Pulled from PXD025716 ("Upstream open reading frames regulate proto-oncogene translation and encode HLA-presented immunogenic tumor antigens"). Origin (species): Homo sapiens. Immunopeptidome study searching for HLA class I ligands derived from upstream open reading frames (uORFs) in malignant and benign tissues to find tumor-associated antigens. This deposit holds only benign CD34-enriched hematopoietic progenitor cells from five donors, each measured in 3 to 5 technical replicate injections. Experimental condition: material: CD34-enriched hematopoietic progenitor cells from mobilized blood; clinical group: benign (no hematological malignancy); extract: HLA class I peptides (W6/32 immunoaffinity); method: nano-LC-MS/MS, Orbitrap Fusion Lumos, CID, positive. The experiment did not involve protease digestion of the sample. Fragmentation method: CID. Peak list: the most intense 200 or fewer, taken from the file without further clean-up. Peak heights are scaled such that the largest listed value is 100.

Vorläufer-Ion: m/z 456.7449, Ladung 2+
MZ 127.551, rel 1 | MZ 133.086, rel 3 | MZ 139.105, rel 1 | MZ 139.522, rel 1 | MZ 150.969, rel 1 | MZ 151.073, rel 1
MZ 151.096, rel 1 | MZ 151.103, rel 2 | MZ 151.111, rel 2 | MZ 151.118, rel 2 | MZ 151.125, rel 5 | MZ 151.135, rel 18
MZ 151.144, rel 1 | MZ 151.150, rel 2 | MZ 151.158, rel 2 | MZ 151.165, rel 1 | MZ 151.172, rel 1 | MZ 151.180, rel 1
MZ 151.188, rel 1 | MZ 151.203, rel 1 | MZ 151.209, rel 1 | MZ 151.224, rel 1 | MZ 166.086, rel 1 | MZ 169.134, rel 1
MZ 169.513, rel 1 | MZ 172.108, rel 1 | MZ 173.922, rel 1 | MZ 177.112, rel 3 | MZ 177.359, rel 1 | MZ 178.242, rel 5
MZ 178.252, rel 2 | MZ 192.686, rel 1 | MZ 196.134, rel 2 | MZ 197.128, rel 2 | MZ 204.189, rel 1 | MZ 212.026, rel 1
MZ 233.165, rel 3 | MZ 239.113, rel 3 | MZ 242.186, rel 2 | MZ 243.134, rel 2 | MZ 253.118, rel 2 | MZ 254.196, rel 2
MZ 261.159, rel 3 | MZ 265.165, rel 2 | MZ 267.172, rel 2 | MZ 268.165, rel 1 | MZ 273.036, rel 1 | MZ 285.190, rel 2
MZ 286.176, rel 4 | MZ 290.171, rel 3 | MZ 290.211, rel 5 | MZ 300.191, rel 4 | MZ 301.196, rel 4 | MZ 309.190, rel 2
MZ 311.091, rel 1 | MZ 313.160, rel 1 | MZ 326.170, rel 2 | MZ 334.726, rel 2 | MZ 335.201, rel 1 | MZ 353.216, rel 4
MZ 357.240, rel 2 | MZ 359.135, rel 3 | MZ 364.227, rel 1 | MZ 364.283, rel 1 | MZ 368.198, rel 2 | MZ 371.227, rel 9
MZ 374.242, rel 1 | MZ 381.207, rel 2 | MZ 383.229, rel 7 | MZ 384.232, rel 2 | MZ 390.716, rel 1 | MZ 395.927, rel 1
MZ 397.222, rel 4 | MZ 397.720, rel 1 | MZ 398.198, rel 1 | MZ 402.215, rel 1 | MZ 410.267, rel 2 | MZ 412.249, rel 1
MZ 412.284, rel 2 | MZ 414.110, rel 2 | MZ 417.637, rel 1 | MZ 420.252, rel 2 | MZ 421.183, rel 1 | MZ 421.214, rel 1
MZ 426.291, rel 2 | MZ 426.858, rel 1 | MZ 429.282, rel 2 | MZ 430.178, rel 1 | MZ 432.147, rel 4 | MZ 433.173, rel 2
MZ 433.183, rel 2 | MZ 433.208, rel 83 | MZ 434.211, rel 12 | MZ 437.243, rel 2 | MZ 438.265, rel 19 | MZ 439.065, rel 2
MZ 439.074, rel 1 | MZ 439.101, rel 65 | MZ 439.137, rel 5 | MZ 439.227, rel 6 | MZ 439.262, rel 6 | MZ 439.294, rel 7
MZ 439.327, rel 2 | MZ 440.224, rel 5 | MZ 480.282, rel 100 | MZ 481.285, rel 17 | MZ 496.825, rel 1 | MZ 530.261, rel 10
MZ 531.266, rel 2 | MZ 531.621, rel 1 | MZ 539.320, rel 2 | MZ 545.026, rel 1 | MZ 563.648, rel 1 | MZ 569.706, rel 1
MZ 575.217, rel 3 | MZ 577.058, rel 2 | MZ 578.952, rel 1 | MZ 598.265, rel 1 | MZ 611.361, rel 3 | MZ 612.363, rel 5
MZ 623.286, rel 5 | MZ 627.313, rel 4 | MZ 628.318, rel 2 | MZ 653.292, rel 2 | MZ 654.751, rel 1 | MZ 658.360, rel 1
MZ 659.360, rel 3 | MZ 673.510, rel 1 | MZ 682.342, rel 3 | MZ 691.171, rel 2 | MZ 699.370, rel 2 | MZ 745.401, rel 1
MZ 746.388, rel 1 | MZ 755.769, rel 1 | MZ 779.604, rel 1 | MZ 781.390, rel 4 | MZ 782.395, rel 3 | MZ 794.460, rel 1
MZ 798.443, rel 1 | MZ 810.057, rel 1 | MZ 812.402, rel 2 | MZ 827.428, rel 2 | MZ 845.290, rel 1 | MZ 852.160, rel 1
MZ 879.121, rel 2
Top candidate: FLGDPPPGL (very high)
Theoretical neutral mass: 911.4753 Da | Share of listed intensity explained: 42% | Cleavages seen: 5 of 8 | Protein's organism: Homo sapiens | Neutral mass: 911.475 Da | Residues the ladder does not order: F1-L2, G3-D4, P7-G8
Explained peaks: 286.176 is y3; 383.229 is y4; 480.282 is y5; 261.159 is b2; 433.208 is b4; 530.261 is b5; 627.313 is b6; 781.390 is b8; 268.165 is y3-H2O; 233.165 is a2; 384.232 is y4 13C; 434.211 is b4 13C; 481.285 is y5 13C; 531.266 is b5 13C; 628.318 is b6 13C; 782.395 is b8 13C